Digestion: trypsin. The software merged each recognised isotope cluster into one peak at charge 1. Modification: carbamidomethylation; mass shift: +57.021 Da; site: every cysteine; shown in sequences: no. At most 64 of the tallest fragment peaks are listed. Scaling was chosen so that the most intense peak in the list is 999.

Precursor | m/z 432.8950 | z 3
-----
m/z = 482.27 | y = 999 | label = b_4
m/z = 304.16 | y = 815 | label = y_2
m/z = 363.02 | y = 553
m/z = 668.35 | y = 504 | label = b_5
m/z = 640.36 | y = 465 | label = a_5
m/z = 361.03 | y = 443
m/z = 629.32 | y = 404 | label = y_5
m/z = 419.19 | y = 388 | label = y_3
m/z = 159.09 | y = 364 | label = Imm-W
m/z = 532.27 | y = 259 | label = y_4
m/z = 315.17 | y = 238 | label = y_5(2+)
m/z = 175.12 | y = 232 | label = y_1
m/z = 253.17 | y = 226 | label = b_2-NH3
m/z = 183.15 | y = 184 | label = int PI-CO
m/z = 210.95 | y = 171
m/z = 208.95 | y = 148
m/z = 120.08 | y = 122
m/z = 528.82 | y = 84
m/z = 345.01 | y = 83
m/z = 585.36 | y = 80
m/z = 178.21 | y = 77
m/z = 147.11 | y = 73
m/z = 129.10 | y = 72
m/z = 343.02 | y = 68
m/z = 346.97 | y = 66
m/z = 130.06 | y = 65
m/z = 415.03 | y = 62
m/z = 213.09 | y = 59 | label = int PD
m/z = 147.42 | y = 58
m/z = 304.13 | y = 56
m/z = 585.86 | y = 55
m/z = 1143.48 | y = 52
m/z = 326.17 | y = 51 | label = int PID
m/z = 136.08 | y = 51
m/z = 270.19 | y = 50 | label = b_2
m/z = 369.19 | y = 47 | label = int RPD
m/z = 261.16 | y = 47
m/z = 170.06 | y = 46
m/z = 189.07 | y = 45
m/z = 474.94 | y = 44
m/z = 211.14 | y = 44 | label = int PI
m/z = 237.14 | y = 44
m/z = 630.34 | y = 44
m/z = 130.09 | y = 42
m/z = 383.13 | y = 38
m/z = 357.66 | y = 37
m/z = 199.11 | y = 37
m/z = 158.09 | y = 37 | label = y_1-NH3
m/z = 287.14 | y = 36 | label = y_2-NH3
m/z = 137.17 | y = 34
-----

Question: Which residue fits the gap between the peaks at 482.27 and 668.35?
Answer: The observed gap, 186.08, agrees with the residue mass of tryptophan (W), 186.08.

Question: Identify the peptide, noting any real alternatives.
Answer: IRPDWPIDER
P(correct): 0.99